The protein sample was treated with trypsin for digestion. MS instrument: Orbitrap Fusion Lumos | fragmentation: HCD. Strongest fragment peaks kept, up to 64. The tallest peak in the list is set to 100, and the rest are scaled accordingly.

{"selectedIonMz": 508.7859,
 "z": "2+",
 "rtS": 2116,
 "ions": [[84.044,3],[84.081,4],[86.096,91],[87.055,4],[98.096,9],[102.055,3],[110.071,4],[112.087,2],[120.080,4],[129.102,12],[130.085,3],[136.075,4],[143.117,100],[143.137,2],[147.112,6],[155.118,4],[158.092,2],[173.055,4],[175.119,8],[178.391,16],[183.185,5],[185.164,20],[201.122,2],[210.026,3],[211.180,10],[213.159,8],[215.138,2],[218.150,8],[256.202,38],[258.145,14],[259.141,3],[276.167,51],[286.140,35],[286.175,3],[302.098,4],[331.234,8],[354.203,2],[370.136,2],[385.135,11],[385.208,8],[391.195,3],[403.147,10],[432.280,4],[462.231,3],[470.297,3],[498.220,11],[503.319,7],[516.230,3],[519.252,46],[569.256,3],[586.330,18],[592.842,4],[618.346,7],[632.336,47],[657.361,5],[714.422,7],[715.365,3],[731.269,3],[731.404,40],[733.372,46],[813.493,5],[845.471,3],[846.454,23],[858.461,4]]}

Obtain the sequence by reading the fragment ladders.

Charge 2+ and m/z 508.7859 put the neutral mass of the precursor at 1015.557 Da.

y series from the C-terminal end, starting value H2O + H+ (19.018):
y1 147.112: +128.094 = K
y2 218.150: +71.038 = A
y3 331.234: +113.084 = L/I
y4 432.280: +101.046 = T
y5 503.319: +71.039 = A
y6 618.346: +115.027 = D
y7 733.372: +115.026 = D
y8 846.454: +113.082 = L/I
From the last y ion to the whole peptide (MH+): 170.11 = L/I with the terminal +57.02

The spectrum is assigned to (cam)-LLDDATLAK, calculated mass 1015.555 Da. Caveat: nothing in these steps tells L from I.

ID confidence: 85%
Marked peaks: K-17 immonium 84.081, L/I immonium 86.096, y1-18 129.102, y1-17 130.085, a1 143.117, y1 147.112, y2-17 201.122, int. TL 215.138, y2 218.150, a2 256.202, int. ATL 286.175, int. DDA 302.098, y3 331.234, int. DDAT 403.147, y4 432.280, y5 503.319, y6 618.346, y7-18 715.365, y7 733.372, y8 846.454